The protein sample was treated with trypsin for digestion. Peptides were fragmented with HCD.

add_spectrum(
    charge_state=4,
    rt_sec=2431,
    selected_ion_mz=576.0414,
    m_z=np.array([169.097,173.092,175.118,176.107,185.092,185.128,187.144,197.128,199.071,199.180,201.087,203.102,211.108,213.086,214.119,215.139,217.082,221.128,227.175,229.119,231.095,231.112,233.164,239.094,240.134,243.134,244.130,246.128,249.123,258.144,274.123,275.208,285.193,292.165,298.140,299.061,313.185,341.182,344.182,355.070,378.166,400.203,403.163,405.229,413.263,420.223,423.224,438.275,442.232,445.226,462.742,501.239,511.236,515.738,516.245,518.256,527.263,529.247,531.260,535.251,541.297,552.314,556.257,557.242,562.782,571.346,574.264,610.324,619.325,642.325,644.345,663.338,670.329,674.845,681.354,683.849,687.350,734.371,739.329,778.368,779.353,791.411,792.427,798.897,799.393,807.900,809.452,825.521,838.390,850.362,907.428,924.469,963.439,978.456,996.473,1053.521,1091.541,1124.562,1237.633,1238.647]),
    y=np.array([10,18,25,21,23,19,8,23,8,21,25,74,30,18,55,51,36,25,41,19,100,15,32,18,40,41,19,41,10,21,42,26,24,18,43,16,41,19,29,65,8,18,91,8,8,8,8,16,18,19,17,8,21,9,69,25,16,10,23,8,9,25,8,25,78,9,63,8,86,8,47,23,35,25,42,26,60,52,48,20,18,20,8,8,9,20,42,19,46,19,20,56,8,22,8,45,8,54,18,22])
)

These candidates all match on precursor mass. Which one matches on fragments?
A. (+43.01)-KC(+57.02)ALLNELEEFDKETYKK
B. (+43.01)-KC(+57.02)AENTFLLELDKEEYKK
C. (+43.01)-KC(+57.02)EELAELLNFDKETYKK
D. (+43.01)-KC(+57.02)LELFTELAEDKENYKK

(+43.01)-KC(+57.02)LELFTELAEDKENYKK, choice D.

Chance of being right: 99%
Fragment matches: {"int C(+57.02)LE": 403.16, "y10++": 619.33, "y9++": 562.78, "int C(+57.02)LEL": 516.25, "b4+": 574.26, "b5+": 687.35, "y7+": 924.47, "y9+": 1124.56, "y12++": 734.37, "y8+": 1053.52, "y6+": 809.45, "y5+": 681.35, "b5-NH3+": 670.33, "b5++": 344.18, "y11++": 683.85, "y2+": 275.21, "y8-H2O++": 518.26, "y4+": 552.31, "y11-H2O++": 674.85, "b4-NH3+": 557.24, "y5-H2O+": 663.34, "y13++": 807.90, "b3+": 445.23, "y5++": 341.18, "y10+": 1237.63, "y7++": 462.74, "y8++": 527.26, "y3+": 438.28, "y13-NH3++": 799.39, "b4-H2O+": 556.26, "y6-NH3+": 792.43, "y6++": 405.23, "y10-H2O++": 610.32, "y13-H2O++": 798.90, "int KENY": 535.25, "int FTE": 378.17}